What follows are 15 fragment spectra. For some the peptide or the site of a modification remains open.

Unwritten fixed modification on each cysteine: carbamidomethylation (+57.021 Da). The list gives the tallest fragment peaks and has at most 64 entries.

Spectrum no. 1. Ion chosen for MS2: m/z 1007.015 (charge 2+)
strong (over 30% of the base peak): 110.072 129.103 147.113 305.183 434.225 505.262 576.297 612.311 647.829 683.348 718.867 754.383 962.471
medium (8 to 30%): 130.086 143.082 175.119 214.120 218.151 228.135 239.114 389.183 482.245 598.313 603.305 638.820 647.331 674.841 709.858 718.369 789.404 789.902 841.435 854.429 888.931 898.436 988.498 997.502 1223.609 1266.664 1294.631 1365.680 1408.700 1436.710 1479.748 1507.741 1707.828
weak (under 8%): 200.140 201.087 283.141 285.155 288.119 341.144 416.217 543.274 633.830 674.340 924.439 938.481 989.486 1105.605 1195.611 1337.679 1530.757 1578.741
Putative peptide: HTSRPSLASSAGAAAAAAESAK via the M+1 peak, probability 99%
Chemical formula: C82H138N28O31
Calculated monoisotopic mass: 2011.0083 Da
Taxon: Neurospora crassa
Matched peaks:
y1: 147.113
y2: 218.151
y3: 305.183
y4: 434.225
y5: 505.262
y6: 576.297
y7: 647.331
y8: 718.369
y9: 789.404
y12: 988.498
y18: 1530.757
b2: 239.114
b4: 482.245
b13: 1223.609
b13++: 612.311
b14: 1294.631
b14++: 647.829
b15: 1365.680
b15++: 683.348
b16: 1436.710
b16++: 718.867
b17: 1507.741
b17++: 754.383
b18++: 789.902
b19: 1707.828
b19++: 854.429
y1-H2O: 129.103
y1-NH3: 130.086
y2-H2O: 200.140
y4-H2O: 416.217
b13-H2O++: 603.305
b14-H2O++: 638.820
b15-H2O++: 674.340
b15-NH3++: 674.841
b16-H2O++: 709.858
b20-H2O++: 888.931
b21-H2O++: 924.439
a13: 1195.611
prec-H2O++: 997.502
internal AA: 143.082
internal AE: 201.087
internal AAA: 214.120
internal AAAA: 285.155
internal AES: 288.119
internal PSLASS: 543.274
imm(H): 110.072

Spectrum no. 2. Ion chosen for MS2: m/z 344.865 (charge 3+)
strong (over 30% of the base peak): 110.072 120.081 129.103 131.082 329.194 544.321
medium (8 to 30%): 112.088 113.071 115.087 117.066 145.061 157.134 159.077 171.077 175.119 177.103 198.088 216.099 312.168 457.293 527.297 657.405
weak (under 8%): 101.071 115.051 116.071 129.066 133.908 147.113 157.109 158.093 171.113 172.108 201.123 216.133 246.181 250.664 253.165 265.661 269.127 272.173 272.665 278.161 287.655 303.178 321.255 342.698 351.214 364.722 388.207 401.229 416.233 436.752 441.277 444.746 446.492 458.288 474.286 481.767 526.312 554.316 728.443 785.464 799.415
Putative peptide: SASGAISKGPR via the M+2 peak, probability 99%
Chemical formula: C42H75N15O15
Calculated monoisotopic mass: 1029.5567 Da
Taxon: Neurospora crassa
Matched peaks:
y1: 175.119
y2: 272.173
y3: 329.194
y4: 457.293
y5: 544.321
y5++: 272.665
y6: 657.405
y7: 728.443
y7++: 364.722
y8: 785.464
y9++: 436.752
b2: 159.077
y1-H2O: 157.109
y1-NH3: 158.093
y3-NH3: 312.168
y5-H2O: 526.312
y5-NH3: 527.297
a2: 131.082
internal GA-CO: 101.071
internal SG-CO: 117.066
internal GA: 129.066
internal SG: 145.061
internal ASG-H2O: 198.088
internal IS: 201.123
internal ASG: 216.099
internal SK: 216.133
imm(R-NH3): 112.088

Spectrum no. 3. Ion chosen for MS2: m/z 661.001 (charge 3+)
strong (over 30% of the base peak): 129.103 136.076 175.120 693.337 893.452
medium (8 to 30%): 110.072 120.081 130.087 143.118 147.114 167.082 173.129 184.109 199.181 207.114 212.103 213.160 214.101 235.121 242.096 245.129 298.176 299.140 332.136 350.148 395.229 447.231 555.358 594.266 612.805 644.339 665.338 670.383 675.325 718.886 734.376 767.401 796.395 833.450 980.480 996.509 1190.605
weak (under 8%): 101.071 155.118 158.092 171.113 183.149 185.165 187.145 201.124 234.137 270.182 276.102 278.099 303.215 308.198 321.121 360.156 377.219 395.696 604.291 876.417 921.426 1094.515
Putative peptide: HPDPFVPPLSPGGSKYER via the M+1 peak, probability 99%
Chemical formula: C91H134N24O26
Calculated monoisotopic mass: 1978.9901 Da
Taxon: Neurospora crassa
Matched peaks:
y1: 175.120
y7: 796.395
y8: 893.452
y8++: 447.231
y9: 980.480
y11: 1190.605
y12++: 644.339
y14++: 767.401
b2: 235.121
b3: 350.148
b5: 594.266
b6: 693.337
b7++: 395.696
y1-NH3: 158.092
y5-NH3: 665.338
y8-NH3: 876.417
b3-H2O: 332.136
b6-H2O: 675.325
internal LS-CO: 173.129
internal LS: 201.124
internal PGG: 212.103
internal PF: 245.129
internal PLS: 298.176
internal PPL: 308.198
internal DPF: 360.156
internal PPLS: 395.229
imm(H): 110.072
imm(F): 120.081
imm(Y): 136.076

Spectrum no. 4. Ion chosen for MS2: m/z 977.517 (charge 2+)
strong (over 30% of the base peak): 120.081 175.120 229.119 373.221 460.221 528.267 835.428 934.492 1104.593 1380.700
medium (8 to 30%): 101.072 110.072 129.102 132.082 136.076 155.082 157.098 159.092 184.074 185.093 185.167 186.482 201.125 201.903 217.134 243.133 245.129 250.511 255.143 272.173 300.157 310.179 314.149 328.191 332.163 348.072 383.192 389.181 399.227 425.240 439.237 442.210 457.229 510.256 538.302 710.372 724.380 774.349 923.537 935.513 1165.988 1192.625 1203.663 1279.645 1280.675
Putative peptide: SPFGAITSSLSLMEMLIR via the M+1 peak, probability 55%
Matched peaks:
y1: 175.120
y10: 1192.625
y12: 1380.700
b2: 185.093
b3: 332.163
b4: 389.181
b5: 460.221
b3-H2O: 314.149
b5-H2O: 442.210
a2: 157.098
imm(F): 120.081

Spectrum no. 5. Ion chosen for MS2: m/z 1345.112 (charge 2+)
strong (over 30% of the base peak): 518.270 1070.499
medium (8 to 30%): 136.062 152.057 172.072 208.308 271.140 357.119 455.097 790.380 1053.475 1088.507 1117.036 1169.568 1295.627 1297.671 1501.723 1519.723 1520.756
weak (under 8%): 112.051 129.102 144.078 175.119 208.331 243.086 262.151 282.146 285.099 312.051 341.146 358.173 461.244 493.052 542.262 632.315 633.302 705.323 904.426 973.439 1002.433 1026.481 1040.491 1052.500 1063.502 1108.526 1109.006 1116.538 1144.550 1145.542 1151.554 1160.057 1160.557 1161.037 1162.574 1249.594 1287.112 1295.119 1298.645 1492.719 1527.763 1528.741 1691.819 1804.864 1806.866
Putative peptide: NGVSPTTGANYTEKVPS(ph)NGTNGAQSR via the M+2 peak, probability 99%
Chemical formula: C106H172N35O45P
Calculated monoisotopic mass: 2686.1984 Da
Taxon: Neurospora crassa
Matched peaks:
y1: 175.119
y2: 262.151
y4: 461.244
y5: 518.270
y6: 632.315
y8: 790.380
y9: 904.426
b2: 172.072
b3: 271.140
b4: 358.173
b15: 1519.723
y10-H3PO4: 973.439
y11-H3PO4: 1070.499
y12-H3PO4: 1169.568
y13-H3PO4: 1297.671
y15-H3PO4: 1527.763
y17-H3PO4: 1804.864
y22-H3PO4++: 1116.538
y23-H3PO4++: 1160.057
b4-NH3: 341.146
b15-H2O: 1501.723
a2: 144.078
prec-H3PO4++: 1295.119
y22-H3PO4++ isotope: 1117.036
y23-H3PO4++ isotope: 1160.557
prec-H3PO4++ isotope: 1295.627

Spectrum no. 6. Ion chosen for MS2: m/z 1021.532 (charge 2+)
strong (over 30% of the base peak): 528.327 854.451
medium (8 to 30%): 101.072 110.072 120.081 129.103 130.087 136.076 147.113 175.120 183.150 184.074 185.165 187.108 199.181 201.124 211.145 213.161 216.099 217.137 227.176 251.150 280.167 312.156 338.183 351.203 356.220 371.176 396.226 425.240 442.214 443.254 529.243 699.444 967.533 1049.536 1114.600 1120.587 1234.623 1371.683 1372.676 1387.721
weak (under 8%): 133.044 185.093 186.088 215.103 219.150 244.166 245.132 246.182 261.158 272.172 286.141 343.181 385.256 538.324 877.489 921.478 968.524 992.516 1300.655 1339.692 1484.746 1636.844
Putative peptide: VIPLCASWFLPNDPQKR via the M+1 peak, probability 99%
Chemical formula: C94H145N25O24S
Calculated monoisotopic mass: 2040.0615 Da
Taxon: Neurospora crassa
Matched peaks:
y1: 175.120
y4: 528.327
y7: 854.451
y8: 967.533
y9: 1114.600
y11: 1387.721
b2: 213.161
a2: 185.165
internal PLC: 371.176
internal PLCA: 442.214
internal PLCAS: 529.243
imm(Q): 101.072
imm(F): 120.081
imm(C(cam)): 133.044

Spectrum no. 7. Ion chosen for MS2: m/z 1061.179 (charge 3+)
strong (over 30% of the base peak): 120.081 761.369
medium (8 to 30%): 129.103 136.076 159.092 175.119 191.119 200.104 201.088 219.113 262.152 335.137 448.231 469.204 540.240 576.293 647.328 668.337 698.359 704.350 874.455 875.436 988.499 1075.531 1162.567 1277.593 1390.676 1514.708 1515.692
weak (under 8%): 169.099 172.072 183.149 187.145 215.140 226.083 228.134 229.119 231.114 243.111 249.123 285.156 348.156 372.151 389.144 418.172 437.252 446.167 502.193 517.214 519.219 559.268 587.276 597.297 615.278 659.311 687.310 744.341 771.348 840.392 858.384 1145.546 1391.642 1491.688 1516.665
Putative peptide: FAENGLGWKPAGGGEAFTLDSSNIGGAQWSR via the M+1 peak, probability 95% / FAEN(deam)GLGWKPAGGGEAFTLDSSNIGGAQWSR, probability 5%
Either deamidation, or the instrument picked a heavier isotope.
Chemical formula: C141H206N40O45
Calculated monoisotopic mass: 3179.5061 Da
Taxon: Neurospora crassa
Matched peaks (first sequence):
y1: 175.119
y2: 262.152
y3: 448.231
y4: 576.293
y5: 647.328
y6: 704.350
y7: 761.369
y8: 874.455
y9: 988.499
y10: 1075.531
y11: 1162.567
y12: 1277.593
y13: 1390.676
b2: 219.113
b3: 348.156
b5: 519.219
y4-NH3: 559.268
y7-NH3: 744.341
y11-NH3: 1145.546
b5-NH3: 502.193
b6-NH3: 615.278
b8-NH3: 858.384
a2: 191.119
internal PA: 169.099
internal NG: 172.072
internal TL-CO: 187.145
internal AQ: 200.104
internal AE: 201.088
internal TL: 215.140
internal NI: 228.134
internal LD: 229.119
internal FT-H2O: 231.114
internal AGGG: 243.111
internal FT: 249.123
internal NGL: 285.156
internal AENG: 372.151
internal PAGGGE: 469.204
imm(F): 120.081
imm(W): 159.092

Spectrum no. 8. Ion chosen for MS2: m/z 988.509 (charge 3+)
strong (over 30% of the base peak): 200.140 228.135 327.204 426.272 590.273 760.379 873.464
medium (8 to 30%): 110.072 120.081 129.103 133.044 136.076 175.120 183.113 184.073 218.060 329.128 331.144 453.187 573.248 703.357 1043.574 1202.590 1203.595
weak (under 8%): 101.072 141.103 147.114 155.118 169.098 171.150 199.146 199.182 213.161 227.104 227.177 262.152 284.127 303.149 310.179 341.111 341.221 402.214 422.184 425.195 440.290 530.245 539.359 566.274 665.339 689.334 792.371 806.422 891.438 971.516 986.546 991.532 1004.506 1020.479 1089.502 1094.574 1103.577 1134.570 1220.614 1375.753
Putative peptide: NIVVLGGNSHPELVESICGILGLPACSR via the M+2 peak, probability 80% / NIVVLGGN(deam)SHPELVESICGILGLPACSR via the M+1 peak, probability 20%
Either deamidation, or the instrument picked a heavier isotope.
Taxon: Neurospora crassa
Matched peaks (first sequence):
y1: 175.120
y2: 262.152
y3: 422.184
y5: 590.273
y6: 703.357
y7: 760.379
y8: 873.464
y9: 986.546
y10: 1043.574
y11: 1203.595
b2: 228.135
b3: 327.204
b4: 426.272
b5: 539.359
b10: 991.532
y5-NH3: 573.248
b3-NH3: 310.179
a2: 200.140
internal PA-CO: 141.103
internal PA: 169.098
internal VV-CO: 171.150
internal VV: 199.146
internal IL-CO: 199.182
internal IV: 213.161
internal CG: 218.060
internal PE: 227.104
internal IL: 227.177
internal PAC: 329.128
internal ICG: 331.144
internal GILG: 341.221
imm(H): 110.072
imm(C(cam)): 133.044

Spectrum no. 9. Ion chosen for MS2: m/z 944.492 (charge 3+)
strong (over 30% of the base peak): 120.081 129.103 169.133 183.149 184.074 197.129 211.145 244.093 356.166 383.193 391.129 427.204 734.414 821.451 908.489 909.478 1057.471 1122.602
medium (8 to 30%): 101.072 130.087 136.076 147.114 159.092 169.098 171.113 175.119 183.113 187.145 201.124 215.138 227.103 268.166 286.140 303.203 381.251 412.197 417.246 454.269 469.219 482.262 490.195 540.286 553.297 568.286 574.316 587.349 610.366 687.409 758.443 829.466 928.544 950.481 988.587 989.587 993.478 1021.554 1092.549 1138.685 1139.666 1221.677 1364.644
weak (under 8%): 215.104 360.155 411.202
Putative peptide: DQM(ox)VGPWQVPVADVAVTLSSFGLNGVK via the M+1 peak, probability 99%
Chemical formula: C127H200N32O39S
Calculated monoisotopic mass: 2829.4371 Da
Taxon: Neurospora crassa
Matched peaks:
y1: 147.114
y3: 303.203
y4: 417.246
y6: 587.349
y7: 734.414
y8: 821.451
y9: 908.489
y10: 1021.554
y11: 1122.602
y12: 1221.677
b2: 244.093
b3: 391.129
b4: 490.195
b9: 1057.471
y1-H2O: 129.103
y1-NH3: 130.087
y11-NH3++: 553.297
b9-CH4SO: 993.478
internal PVA: 268.166
internal VAD: 286.140
internal PVAD: 383.193
internal PWQ: 412.197
internal GPWQ: 469.219
internal PVADV: 482.262
imm(Q): 101.072
imm(F): 120.081
imm(W): 159.092

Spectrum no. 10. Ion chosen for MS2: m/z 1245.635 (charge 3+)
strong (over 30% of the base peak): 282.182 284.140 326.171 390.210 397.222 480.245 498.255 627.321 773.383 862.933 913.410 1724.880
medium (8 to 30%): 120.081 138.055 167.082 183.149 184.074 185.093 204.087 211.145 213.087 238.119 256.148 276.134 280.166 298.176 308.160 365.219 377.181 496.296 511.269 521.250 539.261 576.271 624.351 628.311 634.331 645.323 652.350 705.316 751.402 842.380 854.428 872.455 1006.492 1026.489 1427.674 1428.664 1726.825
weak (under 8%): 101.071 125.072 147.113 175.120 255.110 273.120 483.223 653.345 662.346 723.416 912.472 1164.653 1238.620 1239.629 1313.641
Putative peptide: DPLATFQVGNTIPSAPWLVPSINSSLIAHEADNTR via the M+3 peak, probability 80% / DPLATFQVGN(deam)TIPSAPWLVPSINSSLIAHEADNTR via the M+2 peak, probability 15%
Either deamidation, or the instrument picked a heavier isotope.
Taxon: Neurospora crassa
Matched peaks (first sequence):
y1: 175.120
y3: 390.210
y5: 576.271
y6: 705.316
y7: 842.380
y8: 913.410
y9: 1026.489
y12: 1313.641
y13: 1427.674
y16: 1724.880
y16++: 862.933
y17++: 912.472
b2: 213.087
b3: 326.171
b5: 498.255
b6: 645.323
b7: 773.383
b8: 872.455
b3-H2O: 308.160
b5-H2O: 480.245
b6-H2O: 627.321
b8-H2O: 854.428
b12-H2O: 1239.629
a2: 185.093
a3: 298.176
prec-H2O+++: 1238.620
internal PL-CO: 183.149
internal PL: 211.145
internal GNT-H2O: 255.110
internal GNT: 273.120
internal FQ: 276.134
internal PLA: 282.182
internal PW: 284.140
internal TFQ: 377.181
internal PWL: 397.222
internal PSAPW: 539.261
internal PSAPWL: 652.350
imm(Q): 101.071
imm(F): 120.081

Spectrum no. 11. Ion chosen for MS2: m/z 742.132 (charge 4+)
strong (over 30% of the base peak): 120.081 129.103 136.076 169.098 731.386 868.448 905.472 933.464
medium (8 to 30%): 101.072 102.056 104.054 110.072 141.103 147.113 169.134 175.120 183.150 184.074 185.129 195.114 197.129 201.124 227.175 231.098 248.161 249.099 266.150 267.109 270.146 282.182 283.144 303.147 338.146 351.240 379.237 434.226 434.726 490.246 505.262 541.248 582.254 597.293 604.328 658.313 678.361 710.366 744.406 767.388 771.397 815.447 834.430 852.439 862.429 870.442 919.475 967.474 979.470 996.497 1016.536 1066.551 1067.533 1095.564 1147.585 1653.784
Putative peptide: YRPVSQMAPPALPAMSATVQPLGASHMR via the M+1 peak, probability 90%
Chemical formula: C129H210N38O36S3
Calculated monoisotopic mass: 2963.4932 Da
Taxon: Neurospora crassa
Matched peaks:
y1: 175.120
y6: 658.313
y7: 771.397
y8: 868.448
y8++: 434.726
y9: 996.497
y10: 1095.564
y18++: 919.475
y20++: 1016.536
b6: 731.386
b7: 862.429
b8: 933.464
y9-NH3: 979.470
y9-NH3++: 490.246
b2-NH3: 303.147
a7: 834.430
a8: 905.472
internal APP: 266.150
internal PAL: 282.182
internal PPAL: 379.237
imm(Q): 101.072
imm(M): 104.054
imm(H): 110.072
imm(Y): 136.076

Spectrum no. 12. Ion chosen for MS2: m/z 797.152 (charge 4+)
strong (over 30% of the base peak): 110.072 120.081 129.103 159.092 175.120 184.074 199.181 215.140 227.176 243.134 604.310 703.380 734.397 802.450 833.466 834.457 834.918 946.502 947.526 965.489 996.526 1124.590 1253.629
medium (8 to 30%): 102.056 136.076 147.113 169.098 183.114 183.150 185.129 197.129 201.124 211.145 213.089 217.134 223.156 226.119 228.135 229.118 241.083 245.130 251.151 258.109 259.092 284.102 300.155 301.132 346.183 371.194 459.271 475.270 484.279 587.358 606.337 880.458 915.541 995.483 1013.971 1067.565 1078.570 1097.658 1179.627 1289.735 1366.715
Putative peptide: DGNIIHIAIPLPEGTEDHDSLPFDAELVR via the M+2 peak, probability 50% / SDVHDIDHSPTGSADRLKTAAAGAAAAHDSLK, probability 10%
More than one sequence is compatible with the scan.
Matched peaks (first sequence):
y1: 175.120
y5: 587.358
y8: 946.502
y18++: 1013.971
b8: 834.457
b9: 947.526
b13-NH3: 1366.715
imm(E): 102.056
imm(H): 110.072
imm(F): 120.081

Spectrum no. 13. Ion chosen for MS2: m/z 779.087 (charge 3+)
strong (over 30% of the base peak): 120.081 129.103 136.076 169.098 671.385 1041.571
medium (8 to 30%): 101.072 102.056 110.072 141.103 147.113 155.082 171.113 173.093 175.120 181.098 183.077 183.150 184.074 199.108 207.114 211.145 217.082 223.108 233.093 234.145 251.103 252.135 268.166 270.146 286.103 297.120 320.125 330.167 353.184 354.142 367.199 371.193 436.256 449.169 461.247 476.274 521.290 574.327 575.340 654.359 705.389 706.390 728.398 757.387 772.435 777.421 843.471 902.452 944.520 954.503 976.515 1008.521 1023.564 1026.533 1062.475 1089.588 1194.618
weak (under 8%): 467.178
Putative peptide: APTPAPLGFSSPAVPTATPIGAASR via the M+1 peak, probability 99%
Chemical formula: C105H168N28O32
Calculated monoisotopic mass: 2333.2379 Da
Taxon: Neurospora crassa
Matched peaks:
y1: 175.120
y5: 461.247
y6: 574.327
y7: 671.385
y8: 772.435
y9: 843.471
y10: 944.520
y11: 1041.571
y11++: 521.290
b2: 169.098
b3: 270.146
b4: 367.199
b8: 705.389
b11: 1026.533
b13: 1194.618
y7-NH3: 654.359
y11-H2O: 1023.564
b3-H2O: 252.135
b11-H2O: 1008.521
a2: 141.103
internal TA-H2O: 155.082
internal LG: 171.113
internal TA: 173.093
internal PT-H2O: 181.098
internal PL-CO: 183.150
internal PT: 199.108
internal PL: 211.145
internal PLG: 268.166
internal PTAT: 371.193
internal PAPLG: 436.256
imm(F): 120.081
b8 isotope: 706.390

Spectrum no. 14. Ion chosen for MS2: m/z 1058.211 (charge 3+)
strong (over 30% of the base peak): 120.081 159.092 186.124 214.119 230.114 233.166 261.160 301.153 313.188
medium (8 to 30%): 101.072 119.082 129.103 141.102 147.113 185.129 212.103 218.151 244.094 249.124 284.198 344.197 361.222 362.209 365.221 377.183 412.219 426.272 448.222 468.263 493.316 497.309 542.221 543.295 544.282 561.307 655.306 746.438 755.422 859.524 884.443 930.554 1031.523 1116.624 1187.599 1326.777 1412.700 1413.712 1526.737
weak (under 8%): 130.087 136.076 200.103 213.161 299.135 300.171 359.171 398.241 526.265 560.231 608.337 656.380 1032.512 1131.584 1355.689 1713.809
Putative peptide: LFTQAINESQTILWN(deam)GPAGVFEFDKFAK, probability 50% / LFTQAINESQTILWNGPAGVFEFDKFAK via the M+1 peak, probability 35%
Either deamidation, or the instrument picked a heavier isotope.
Taxon: Neurospora crassa
Matched peaks (first sequence):
y1: 147.113
y2: 218.151
y3: 365.221
y4: 493.316
y5: 608.337
y6: 755.422
y7: 884.443
y8: 1031.523
y10: 1187.599
y12: 1355.689
y13: 1412.700
y15: 1713.809
b2: 261.160
b3: 362.209
b5: 561.307
y1-H2O: 129.103
y1-NH3: 130.087
b3-H2O: 344.197
b5-H2O: 543.295
b5-NH3: 544.282
b6-H2O: 656.380
a2: 233.166
internal TQA: 301.153
internal QAI: 313.188
internal FTQ-H2O: 359.171
internal FTQ: 377.183
internal FTQA: 448.222
imm(Q): 101.072
imm(F): 120.081
imm(W): 159.092
y13 isotope: 1413.712

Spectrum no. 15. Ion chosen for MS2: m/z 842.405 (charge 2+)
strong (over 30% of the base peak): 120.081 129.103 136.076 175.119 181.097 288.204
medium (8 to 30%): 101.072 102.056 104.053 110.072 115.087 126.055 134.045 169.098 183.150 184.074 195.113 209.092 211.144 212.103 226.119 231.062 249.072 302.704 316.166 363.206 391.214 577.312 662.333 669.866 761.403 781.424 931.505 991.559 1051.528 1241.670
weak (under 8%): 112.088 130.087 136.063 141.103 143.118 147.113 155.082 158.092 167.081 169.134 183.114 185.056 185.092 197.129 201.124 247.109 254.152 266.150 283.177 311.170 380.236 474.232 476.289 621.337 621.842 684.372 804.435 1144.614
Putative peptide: YT(ph)PPGGVGLVGMADLR via the M+1 peak, probability 85%
Chemical formula: C71H116N19O24PS
Calculated monoisotopic mass: 1681.7899 Da
Taxon: Neurospora crassa
Matched peaks:
y1: 175.119
y2: 288.204
y6: 662.333
y7: 761.403
y9: 931.505
y12: 1144.614
y13: 1241.670
y13++: 621.337
y14++: 669.866
y1-NH3: 158.092
b2-H3PO4: 247.109
internal PGG: 212.103
internal PGGV: 311.170
imm(M): 104.053
imm(R-NH3): 112.088
imm(Y): 136.076
y13++ isotope: 621.842

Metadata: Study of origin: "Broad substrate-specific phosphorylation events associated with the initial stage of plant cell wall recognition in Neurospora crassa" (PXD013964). Species sampled: Neurospora crassa. Enzyme used for proteolysis: trypsin. Data were collected on Q Exactive.